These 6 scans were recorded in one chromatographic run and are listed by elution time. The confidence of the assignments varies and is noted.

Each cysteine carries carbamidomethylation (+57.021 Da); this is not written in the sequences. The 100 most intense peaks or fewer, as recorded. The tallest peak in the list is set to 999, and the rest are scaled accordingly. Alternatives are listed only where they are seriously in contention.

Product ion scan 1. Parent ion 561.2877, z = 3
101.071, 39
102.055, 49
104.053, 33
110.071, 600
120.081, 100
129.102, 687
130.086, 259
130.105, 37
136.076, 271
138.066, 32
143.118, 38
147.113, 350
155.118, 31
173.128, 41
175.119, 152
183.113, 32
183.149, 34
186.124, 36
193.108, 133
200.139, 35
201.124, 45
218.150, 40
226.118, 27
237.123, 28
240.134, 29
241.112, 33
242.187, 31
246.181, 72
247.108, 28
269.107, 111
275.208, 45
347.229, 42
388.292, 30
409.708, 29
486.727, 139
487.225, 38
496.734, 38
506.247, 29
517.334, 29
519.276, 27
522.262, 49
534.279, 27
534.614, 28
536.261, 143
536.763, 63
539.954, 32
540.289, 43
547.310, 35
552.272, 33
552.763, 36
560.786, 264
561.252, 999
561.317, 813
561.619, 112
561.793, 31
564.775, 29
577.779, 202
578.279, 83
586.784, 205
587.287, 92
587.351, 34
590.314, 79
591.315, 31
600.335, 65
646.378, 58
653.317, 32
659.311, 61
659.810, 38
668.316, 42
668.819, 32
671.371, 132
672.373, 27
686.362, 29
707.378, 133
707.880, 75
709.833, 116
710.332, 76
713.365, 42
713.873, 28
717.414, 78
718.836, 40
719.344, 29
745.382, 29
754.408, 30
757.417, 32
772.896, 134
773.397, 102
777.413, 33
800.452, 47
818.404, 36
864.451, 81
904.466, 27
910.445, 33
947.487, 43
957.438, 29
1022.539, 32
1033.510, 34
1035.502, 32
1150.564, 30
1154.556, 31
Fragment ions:
  102.055 imm(E)
  104.053 imm(M)
  129.102 y1-18
  130.086 y1-17
  130.105 y1-18 13C
  147.113 y1
  183.113 b2-17
  200.139 b2
  275.208 y2
  388.292 y3
  506.247 y8^2
  517.334 y4
  600.335 b6
  646.378 y5
  671.371 b7
  672.373 b7 13C
  717.414 y6
Rank 1: KAITDAAMM(+31.99)AEELKK (toss-up, 60%); or KAITDAAM(+31.99)MAEELKK (long shot, 30%); or HMGNRVYNVTYTVK (long shot, 5%)

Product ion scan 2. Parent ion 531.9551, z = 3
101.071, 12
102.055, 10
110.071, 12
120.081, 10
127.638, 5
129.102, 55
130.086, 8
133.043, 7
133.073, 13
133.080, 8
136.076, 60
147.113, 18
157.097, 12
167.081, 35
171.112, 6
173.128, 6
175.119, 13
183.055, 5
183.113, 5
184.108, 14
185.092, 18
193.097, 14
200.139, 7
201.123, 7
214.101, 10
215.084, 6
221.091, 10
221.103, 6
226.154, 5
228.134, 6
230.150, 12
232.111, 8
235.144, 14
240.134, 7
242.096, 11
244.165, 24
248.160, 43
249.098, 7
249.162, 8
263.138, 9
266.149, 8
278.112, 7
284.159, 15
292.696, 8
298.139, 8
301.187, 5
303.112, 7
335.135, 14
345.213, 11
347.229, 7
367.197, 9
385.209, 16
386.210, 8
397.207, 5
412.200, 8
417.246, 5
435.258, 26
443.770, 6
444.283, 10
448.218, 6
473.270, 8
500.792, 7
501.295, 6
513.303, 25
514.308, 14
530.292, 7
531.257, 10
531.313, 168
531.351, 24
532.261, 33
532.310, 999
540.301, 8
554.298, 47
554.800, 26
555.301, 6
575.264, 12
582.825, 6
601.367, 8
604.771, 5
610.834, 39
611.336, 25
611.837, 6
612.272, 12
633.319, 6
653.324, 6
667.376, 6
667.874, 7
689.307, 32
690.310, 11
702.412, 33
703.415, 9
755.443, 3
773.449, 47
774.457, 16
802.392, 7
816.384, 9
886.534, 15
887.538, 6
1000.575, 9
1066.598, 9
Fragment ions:
  101.071 a1
  129.102 y1-18
  130.086 y1-17
  136.076 imm(Y)
  147.113 y1
  226.154 y2-18
  228.134 y4-18^2
  232.111 a2
  242.096 b2-18
  244.165 y2
  301.187 y5^2
  335.135 internal GYN
  345.213 y3
  412.200 b4-18
  435.258 y8-17^2
  443.770 y8^2
  448.218 internal IGYN
  473.270 y4
  500.792 y9^2
  501.295 y9^2 13C
  575.264 b5-18
  601.367 y5
  610.834 y11^2
  611.336 y11^2 13C
  611.837 y11^2 13C2
  667.376 y12^2
  667.874 y12^2 13C
  689.307 b6-18
  690.310 b6-18 13C
  702.412 y6
  703.415 y6 13C
  755.443 y7-18
  773.449 y7
  774.457 y7 13C
  802.392 b7-18
  886.534 y8
  887.538 y8 13C
  1000.575 y9
Rank 1: QMIGYNLATKQTPK picked at isotope +1 (near certain, 99%)
Modifications: none; Backbone bonds with an ion: 11 of 13

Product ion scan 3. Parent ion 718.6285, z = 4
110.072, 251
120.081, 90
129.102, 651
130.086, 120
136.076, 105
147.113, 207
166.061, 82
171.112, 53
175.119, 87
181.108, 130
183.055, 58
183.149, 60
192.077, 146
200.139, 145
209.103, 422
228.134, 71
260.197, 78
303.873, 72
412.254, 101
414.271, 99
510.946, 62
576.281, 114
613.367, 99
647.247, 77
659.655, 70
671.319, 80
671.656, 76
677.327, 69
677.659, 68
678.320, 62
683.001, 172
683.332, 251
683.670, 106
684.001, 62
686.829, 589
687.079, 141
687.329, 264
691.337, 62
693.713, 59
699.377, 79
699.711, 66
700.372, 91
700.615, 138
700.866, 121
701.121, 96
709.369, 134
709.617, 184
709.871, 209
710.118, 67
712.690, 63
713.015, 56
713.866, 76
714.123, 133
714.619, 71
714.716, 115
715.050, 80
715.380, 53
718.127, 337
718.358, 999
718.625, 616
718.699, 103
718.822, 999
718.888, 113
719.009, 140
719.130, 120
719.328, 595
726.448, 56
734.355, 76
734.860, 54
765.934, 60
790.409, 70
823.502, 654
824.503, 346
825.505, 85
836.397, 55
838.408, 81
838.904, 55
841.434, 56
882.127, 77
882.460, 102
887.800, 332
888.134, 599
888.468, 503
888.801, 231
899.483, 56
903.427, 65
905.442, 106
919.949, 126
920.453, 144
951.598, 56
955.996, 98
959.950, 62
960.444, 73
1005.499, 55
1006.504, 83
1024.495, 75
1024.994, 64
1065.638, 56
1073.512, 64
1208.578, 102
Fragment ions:
  110.072 imm(H)
  120.081 imm(F)
  129.102 y1-18
  130.086 y1-17
  147.113 y1
  181.108 a2
  209.103 b2
  260.197 y2
  412.254 y8^2
  414.271 y4
  613.367 y6
  683.001 b17^3
  683.332 b17^3 13C
  683.670 b17^3 13C2
  684.001 b17^3 13C3
  713.866 parent-17^4
  714.123 parent-17^4 13C
  718.127 parent^4
  726.448 y7
  734.355 b12^2
  734.860 b12^2 13C
  765.934 y14^2
  823.502 y8
  824.503 y8 13C
  825.505 y8 13C2
  838.408 b14^2
  838.904 b14^2 13C
  887.800 y23^3
  888.134 y23^3 13C
  888.468 y23^3 13C2
  888.801 y23^3 13C3
  951.598 y9
  959.950 b16^2
  960.444 b16^2 13C
  1065.638 y10
  1073.512 b9
Rank 1: AHGLDRFFEHEKAHENKPLAQGPLK picked at isotope +2 (near certain, 99%)
Modifications: none; Backbone bonds with an ion: 13 of 24

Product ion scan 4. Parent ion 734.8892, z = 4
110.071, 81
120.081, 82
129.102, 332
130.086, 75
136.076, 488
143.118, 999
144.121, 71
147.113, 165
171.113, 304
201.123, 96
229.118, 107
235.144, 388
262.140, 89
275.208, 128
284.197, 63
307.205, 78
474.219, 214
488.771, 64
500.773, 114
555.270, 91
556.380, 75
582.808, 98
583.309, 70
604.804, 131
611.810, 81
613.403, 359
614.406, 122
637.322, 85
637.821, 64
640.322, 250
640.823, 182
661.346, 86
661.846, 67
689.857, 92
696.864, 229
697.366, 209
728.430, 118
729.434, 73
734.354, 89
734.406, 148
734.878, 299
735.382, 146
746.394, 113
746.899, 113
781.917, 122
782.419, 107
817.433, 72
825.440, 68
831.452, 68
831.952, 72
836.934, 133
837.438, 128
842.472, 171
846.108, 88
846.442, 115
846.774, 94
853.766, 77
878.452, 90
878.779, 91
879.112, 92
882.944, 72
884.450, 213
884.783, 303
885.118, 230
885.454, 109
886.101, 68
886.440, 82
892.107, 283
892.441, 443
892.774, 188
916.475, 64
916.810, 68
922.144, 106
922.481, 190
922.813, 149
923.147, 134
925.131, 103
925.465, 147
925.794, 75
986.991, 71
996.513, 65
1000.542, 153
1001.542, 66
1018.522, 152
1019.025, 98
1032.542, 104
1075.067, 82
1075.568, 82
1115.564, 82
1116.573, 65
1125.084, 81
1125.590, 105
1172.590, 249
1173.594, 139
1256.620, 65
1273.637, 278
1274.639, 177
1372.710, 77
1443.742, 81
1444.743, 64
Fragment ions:
  110.071 imm(H)
  129.102 y1-18
  130.086 y1-17
  143.118 a2
  144.121 a2 13C
  147.113 y1
  171.113 b2
  201.123 internal TV
  229.118 internal ID
  275.208 y2
  284.197 b3
  307.205 y6^2
  500.773 y10^2
  556.380 y5
  613.403 y6
  614.406 y6 13C
  637.322 y13^2
  637.821 y13^2 13C
  696.864 b13^2
  697.366 b13^2 13C
  728.430 y7
  729.434 y7 13C
  746.394 b14^2
  746.899 b14^2 13C
  781.917 b15^2
  782.419 b15^2 13C
  825.440 y8-17
  831.452 b16^2
  831.952 b16^2 13C
  842.472 y8
  846.108 y25^3
  846.442 y25^3 13C
  846.774 y25^3 13C2
  884.450 y26^3
  884.783 y26^3 13C
  885.118 y26^3 13C2
  885.454 y26^3 13C3
  922.144 y27^3
  922.481 y27^3 13C
  922.813 y27^3 13C2
  923.147 y27^3 13C3
  996.513 b20^2
  1000.542 y10
  1001.542 y10 13C
  1115.564 y11
  1116.573 y11 13C
  1125.084 y22^2
  1125.590 y22^2 13C
  1172.590 y12
  1173.594 y12 13C
  1256.620 y13-17
  1273.637 y13
  1274.639 y13 13C
  1372.710 y14
  1443.742 y15
  1444.743 y15 13C
Rank 1: GIIDSTVGEHRQVVAVTGDGTNDGPALKK picked at isotope +2 (near certain, 99%)
Modifications: none; Backbone bonds with an ion: 18 of 28

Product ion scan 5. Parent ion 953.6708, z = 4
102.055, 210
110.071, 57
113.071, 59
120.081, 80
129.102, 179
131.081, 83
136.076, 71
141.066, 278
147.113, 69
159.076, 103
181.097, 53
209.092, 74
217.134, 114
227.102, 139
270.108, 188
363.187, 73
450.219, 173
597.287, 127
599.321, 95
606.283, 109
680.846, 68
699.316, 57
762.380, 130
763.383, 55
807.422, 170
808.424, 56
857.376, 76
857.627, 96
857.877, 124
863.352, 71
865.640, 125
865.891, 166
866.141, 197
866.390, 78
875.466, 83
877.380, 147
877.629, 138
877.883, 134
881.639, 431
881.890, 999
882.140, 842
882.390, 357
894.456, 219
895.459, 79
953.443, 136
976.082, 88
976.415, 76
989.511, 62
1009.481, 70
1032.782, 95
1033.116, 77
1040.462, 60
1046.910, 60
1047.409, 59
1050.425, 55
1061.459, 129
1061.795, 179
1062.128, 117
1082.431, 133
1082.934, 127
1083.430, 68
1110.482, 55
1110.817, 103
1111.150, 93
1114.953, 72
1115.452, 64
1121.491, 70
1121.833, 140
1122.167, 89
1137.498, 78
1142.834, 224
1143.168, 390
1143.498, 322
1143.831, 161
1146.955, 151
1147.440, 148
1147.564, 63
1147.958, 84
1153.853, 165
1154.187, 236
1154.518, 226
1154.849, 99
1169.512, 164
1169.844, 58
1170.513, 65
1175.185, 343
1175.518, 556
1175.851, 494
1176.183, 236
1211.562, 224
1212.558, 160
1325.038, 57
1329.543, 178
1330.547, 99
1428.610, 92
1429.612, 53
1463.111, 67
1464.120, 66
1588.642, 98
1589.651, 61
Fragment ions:
  102.055 imm(E)
  110.071 imm(H)
  120.081 imm(F)
  129.102 y1-18
  131.081 a2
  136.076 imm(Y)
  141.066 b2-18
  147.113 y1
  159.076 b2
  270.108 b3-18
  363.187 y3
  450.219 y4
  597.287 y5
  599.321 internal PPFSGI
  807.422 y7
  808.424 y7 13C
  863.352 y14^2
  881.639 y30^4
  881.890 y30^4 13C
  882.140 y30^4 13C2
  882.390 y30^4 13C3
  894.456 y8
  895.459 y8 13C
  1009.481 y9
  1046.910 y17^2
  1047.409 y17^2 13C
  1061.459 y27^3
  1061.795 y27^3 13C
  1062.128 y27^3 13C2
  1082.431 y18^2
  1082.934 y18^2 13C
  1083.430 y18^2 13C2
  1110.482 y28^3
  1110.817 y28^3 13C
  1111.150 y28^3 13C2
  1114.953 y19-64^2
  1115.452 y19-64^2 13C
  1142.834 y29^3
  1143.168 y29^3 13C
  1143.498 y29^3 13C2
  1143.831 y29^3 13C3
  1146.955 y19^2
  1169.512 y10
  1170.513 y10 13C
  1175.185 y30^3
  1175.518 y30^3 13C
  1175.851 y30^3 13C2
  1176.183 y30^3 13C3
  1325.038 y22^2
  1329.543 y11
  1330.547 y11 13C
  1428.610 y12
  1429.612 y12 13C
  1463.111 y24^2
  1588.642 y13
  1589.651 y13 13C
Rank 1: GTEPPFSGIYLNNKEAGM(+15.99)YHCVCCDSPLFSSEK picked at isotope +1 (near certain, 99%)
Modifications: oxidation on M18; Backbone bonds with an ion: 22 of 32

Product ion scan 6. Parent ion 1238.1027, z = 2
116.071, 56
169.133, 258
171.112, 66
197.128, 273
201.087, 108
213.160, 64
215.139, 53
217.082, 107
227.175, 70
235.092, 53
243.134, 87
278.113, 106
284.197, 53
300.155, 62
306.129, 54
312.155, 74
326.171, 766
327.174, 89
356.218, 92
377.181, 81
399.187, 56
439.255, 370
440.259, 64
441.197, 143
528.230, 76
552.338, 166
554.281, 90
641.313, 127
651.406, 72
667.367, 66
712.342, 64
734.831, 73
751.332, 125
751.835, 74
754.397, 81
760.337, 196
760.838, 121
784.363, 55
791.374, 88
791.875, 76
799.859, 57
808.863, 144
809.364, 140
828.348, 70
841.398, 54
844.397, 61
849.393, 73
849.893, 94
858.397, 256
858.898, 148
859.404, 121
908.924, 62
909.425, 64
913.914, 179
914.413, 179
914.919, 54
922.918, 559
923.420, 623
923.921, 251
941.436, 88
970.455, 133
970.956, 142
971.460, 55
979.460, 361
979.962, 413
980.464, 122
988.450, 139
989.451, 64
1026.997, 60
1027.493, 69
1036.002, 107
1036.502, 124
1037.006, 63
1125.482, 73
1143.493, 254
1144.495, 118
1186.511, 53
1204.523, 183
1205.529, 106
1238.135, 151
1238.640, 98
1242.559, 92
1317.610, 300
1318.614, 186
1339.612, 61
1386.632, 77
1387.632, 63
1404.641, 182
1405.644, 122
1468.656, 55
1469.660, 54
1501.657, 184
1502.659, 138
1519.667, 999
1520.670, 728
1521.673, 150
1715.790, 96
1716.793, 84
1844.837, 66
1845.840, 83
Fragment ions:
  169.133 internal VP-28
  171.112 internal VA
  197.128 internal VP
  201.087 internal AE
  213.160 internal LV
  215.139 internal EL-28
  217.082 y2-18
  227.175 internal LL
  235.092 y2
  243.134 internal EL
  278.113 b2
  284.197 internal LVA
  300.155 internal VAE
  306.129 y3
  312.155 internal DPV
  326.171 internal PVE
  327.174 internal PVE 13C
  356.218 internal ELL
  377.181 b3
  399.187 internal SDPV
  439.255 internal PVEL
  440.259 internal PVEL 13C
  441.197 internal DPVE
  552.338 internal PVELL
  651.406 internal PVELLV
  712.342 b6
  751.332 b13-18^2
  751.835 b13-18^2 13C
  760.337 b13^2
  760.838 b13^2 13C
  799.859 b14-18^2
  808.863 b14^2
  809.364 b14^2 13C
  841.398 b7-18
  849.393 b15-18^2
  849.893 b15-18^2 13C
  858.397 b15^2
  858.898 b15^2 13C
  859.404 b15^2 13C2
  913.914 b16-18^2
  914.413 b16-18^2 13C
  914.919 b16-18^2 13C2
  922.918 b16^2
  923.420 b16^2 13C
  923.921 b16^2 13C2
  979.460 b17^2
  979.962 b17^2 13C
  980.464 b17^2 13C2
  988.450 b8
  989.451 b8 13C
  1026.997 b18-18^2
  1027.493 b18-18^2 13C
  1036.002 b18^2
  1036.502 b18^2 13C
  1037.006 b18^2 13C2
  1186.511 b10-18
  1204.523 b10
  1205.529 b10 13C
  1317.610 b11
  1318.614 b11 13C
  1386.632 b12-18
  1387.632 b12-18 13C
  1404.641 b12
  1405.644 b12 13C
  1501.657 b13-18
  1502.659 b13-18 13C
  1519.667 b13
  1520.670 b13 13C
  1521.673 b13 13C2
  1715.790 b15
  1716.793 b15 13C
  1844.837 b16
  1845.840 b16 13C
Rank 1: SW(+3.99)VPHTFESELSDPVELLVAES (very likely, 90%)
Modifications: oxidation to kynurenine on W2; Error: +2.2 ppm; Backbone bonds with an ion: 15 of 21

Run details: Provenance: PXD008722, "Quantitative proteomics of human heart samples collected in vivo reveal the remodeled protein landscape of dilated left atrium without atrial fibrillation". The sample was taken from Homo sapiens. Sample details: material: right atrium biopsy; clinical group: mitral valve regurgitation; fraction: 2. The enzyme used for digestion was trypsin. How were the spectra acquired? On Q Exactive, using HCD.